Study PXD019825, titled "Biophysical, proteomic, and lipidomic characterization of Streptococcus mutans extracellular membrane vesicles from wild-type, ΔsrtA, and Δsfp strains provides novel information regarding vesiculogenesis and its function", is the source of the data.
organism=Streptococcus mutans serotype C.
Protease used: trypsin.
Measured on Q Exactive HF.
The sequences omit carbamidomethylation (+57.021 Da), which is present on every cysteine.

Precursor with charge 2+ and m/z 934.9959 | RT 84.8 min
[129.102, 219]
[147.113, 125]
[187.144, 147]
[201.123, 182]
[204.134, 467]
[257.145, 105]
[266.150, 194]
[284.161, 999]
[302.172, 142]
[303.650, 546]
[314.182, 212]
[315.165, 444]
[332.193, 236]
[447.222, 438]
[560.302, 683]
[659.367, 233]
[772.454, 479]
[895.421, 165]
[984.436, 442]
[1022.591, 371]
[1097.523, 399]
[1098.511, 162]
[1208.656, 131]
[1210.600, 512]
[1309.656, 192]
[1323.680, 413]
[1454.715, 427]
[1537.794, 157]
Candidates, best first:
- ISTIMDADHILVLDQGK 99%
Modifications: none
Chemical formula: C81H137N21O27S
Mass error: +3.2 ppm
Intensity explained: 86%
Bonds covered: 14 of 16
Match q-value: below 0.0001
Protein match: ABC transporter ATP-binding protein (IGS65_003585, A0AAX1K4C0)
Order not shown by the fragments: I1-S2, A7-D8
Ion assignments: 129.102 = y1-H2O, 147.113 = y1, 201.123 = b2, 204.134 = y2, 284.161 = b3-H2O, 302.172 = b3, 314.182 = y3-H2O, 315.165 = y3-NH3, 332.193 = y3, 447.222 = y4, 560.302 = y5, 659.367 = y6, 772.454 = y7, 984.436 = b9, 1022.591 = y9, 1097.523 = b10, 1208.656 = y11, 1210.600 = b11, 1309.656 = b12, 1323.680 = y12, 1454.715 = y13, 1537.794 = b14